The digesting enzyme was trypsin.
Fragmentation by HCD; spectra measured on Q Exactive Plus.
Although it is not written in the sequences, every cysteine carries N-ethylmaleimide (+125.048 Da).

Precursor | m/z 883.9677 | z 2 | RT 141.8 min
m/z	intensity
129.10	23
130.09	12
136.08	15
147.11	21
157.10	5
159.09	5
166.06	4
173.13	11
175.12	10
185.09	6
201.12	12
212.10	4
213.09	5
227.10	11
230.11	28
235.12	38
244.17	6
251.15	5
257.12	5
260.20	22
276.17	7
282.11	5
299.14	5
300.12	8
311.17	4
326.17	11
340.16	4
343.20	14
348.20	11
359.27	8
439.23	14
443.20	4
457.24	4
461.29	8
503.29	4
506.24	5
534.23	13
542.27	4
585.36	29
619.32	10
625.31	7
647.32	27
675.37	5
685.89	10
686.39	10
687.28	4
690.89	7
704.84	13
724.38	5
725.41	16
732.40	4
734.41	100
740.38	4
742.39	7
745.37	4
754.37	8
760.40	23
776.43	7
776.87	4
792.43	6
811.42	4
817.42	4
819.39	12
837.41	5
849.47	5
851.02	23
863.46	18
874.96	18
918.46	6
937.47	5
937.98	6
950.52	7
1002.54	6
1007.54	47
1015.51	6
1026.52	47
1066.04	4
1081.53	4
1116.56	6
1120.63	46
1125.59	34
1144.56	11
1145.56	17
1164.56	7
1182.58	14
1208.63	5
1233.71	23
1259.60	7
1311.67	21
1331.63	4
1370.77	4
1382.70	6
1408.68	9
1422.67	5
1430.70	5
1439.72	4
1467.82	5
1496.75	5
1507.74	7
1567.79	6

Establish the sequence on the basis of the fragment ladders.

At charge 2+, a precursor m/z of 883.9677 gives a neutral mass of 1765.921 Da.

y ladder, read from the C-terminal end, beginning with water plus a proton (19.018):
y1 147.11: +128.09 = K
y2 260.20: +113.09 = L/I
y3 359.27: +99.07 = V
y5 585.36: +226.09 = a gap that may be E + P (this step gives no order)
y7 849.47: +264.11 = a gap that may be T + Y (this step gives no order)
y8 950.52: +101.05 = T
y9 1007.54: +57.02 = G
y10 1120.63: +113.09 = L/I
y11 1233.71: +113.08 = L/I
y12 1370.77: +137.06 = H
y13 1467.82: +97.05 = P
MH+ minus the last y ion: 299.11 = a gap that may be A + C(+125.05) (this step gives no order)

The b-ion series, read from the N-terminus, with a start of 1.007 (one proton):
b2 185.09: +184.08 = a gap that may be P + S (this step gives no order)
b3 300.12: +115.03 = D
b5 534.23: +234.11 = a gap that may be A + Y, or F + S, or H + P (this step gives no order)
b6 647.32: +113.09 = L/I
b7 760.40: +113.08 = L/I
b8 817.42: +57.02 = G
b9 918.46: +101.04 = T
b10 1081.53: +163.07 = Y
b11 1182.58: +101.05 = T
b13 1408.68: +226.10 = a gap that may be E + P (this step gives no order)
b14 1507.74: +99.06 = V
Gap between the last b ion and the whole peptide (MH+, less water): 241.18 = a gap that may be K + L/I (this step gives no order)

That gives [184.08 Da]DPHLLGTYT[226.10 Da]VLK; these steps do not settle the rest. Leu and Ile weigh the same, so both are written L.

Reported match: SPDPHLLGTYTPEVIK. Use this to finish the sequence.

184.08 = SP (calculated 184.085)
226.10 = PE (calculated 226.095)
Peptide mass: 1765.925 Da (calculated).

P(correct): 99%
Peak annotations: 734.41 is y13++; 1007.54 is y9+; 1120.63 is y10+; 235.12 is int(PH); 585.36 is y5+; 647.32 is b6+; 760.40 is b7+; 129.10 is y1-H2O+; 1233.71 is y11+; 260.20 is y2+; 147.11 is y1+; 874.96 is p-H2O++; 725.41 is y13-H2O++; 136.08 is Imm-Y; 1182.58 is b11+; 534.23 is b5+; 704.84 is b13++; 130.09 is y1-NH3+; 348.20 is int(PHL); 227.10 is int(PE); 326.17 is int(PEV); 686.39 is y12++ 13C; 619.32 is a6+; 685.89 is y12++; 1408.68 is b13+; 359.27 is y3+; 300.12 is b3+; 461.29 is int(PHLL); 754.37 is b14++; 950.52 is y8+; 1507.74 is b14+; 742.39 is b7-H2O+; 1164.56 is b11-H2O+; 185.09 is b2+; 918.46 is b9+; 1467.82 is y13+; 849.47 is y7+; 157.10 is a2+; 251.15 is int(HL); 282.11 is b3-H2O+; 213.09 is int(PD); 506.24 is a5+; 732.40 is a7+; 817.42 is b8+; 1081.53 is b10+; 1370.77 is y12+; 745.37 is b14-H2O++
Likely interfering peptide: TVAGGAWVYSTTAAASVR (2+, m/z 884.46): 175.12 is y1+; 201.12 is b2+; 457.24 is b6+; 503.29 is y5+; 675.37 is y7+; 776.43 is y8+; 863.46 is y9+; 1026.52 is y10+; 1125.59 is y11+; 1311.67 is y12+; 1439.72 is y14+; 1496.75 is y15+; 1567.79 is y16+